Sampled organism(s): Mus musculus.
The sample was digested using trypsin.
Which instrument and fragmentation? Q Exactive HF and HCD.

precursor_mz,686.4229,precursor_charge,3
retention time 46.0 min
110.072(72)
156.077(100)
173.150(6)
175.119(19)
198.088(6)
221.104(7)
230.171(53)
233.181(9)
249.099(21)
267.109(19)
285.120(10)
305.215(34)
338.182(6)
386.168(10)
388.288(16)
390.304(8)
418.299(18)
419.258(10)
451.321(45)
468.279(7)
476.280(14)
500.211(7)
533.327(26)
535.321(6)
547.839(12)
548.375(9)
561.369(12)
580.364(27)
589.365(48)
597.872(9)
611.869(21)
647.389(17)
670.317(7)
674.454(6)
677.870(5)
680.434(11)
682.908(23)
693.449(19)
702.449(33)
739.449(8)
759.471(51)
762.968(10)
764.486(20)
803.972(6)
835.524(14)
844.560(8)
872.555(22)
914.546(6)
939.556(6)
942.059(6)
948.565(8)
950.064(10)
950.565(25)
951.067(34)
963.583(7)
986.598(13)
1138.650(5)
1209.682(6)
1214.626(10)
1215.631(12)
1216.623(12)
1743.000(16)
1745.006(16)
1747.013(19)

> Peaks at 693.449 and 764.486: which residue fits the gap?
The residue matching the gap of 71.037 is alanine (A), residue mass 71.037.

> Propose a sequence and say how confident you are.
[+304.2071]-LDK[+304.2071]EQAALEK[+304.2071] (99%)

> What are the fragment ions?
intact tag	305.215
a1	390.304
b1	418.299
y1	451.321
b2	533.327
b4^2	547.839
y2	580.364
b5^2	611.869
b6^2	647.389
b7^2	682.908
y3	693.449
b8^2	739.449
y8^2	762.968
y4	764.486
b9^2	803.972
y5	835.524
y6	963.583

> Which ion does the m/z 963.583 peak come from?
Identity of m/z 963.583: y6 - the last 6 residues (QAALEK), charge 1+.